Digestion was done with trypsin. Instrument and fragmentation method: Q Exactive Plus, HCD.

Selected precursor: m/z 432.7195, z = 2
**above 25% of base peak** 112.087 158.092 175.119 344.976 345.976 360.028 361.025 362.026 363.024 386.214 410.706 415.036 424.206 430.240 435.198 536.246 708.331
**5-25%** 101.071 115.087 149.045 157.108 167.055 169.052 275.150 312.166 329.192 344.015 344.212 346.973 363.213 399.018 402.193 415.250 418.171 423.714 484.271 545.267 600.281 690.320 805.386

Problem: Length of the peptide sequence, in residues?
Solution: It contains 7 residues.

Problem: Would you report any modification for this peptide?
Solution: No reportable modification.

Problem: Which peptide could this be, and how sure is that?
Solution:
* RYDTPGR - 99%

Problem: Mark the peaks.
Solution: 112.087 -> immonium R-NH3, 157.108 -> y1-H2O+, 158.092 -> y1-NH3+, 175.119 -> y1+, 312.166 -> y3-NH3+, 329.192 -> y3+, 418.171 -> b3-NH3+, 423.714 -> precursor-H2O++, 424.206 -> precursor-NH3++, 430.240 -> y4+, 435.198 -> b3+, 536.246 -> b4+, 545.267 -> y5+, 690.320 -> b6+, 708.331 -> y6+

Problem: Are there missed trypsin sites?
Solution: Yes, 1; the enzyme did not cut after R1.

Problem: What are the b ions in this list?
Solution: b3, b4 and b6.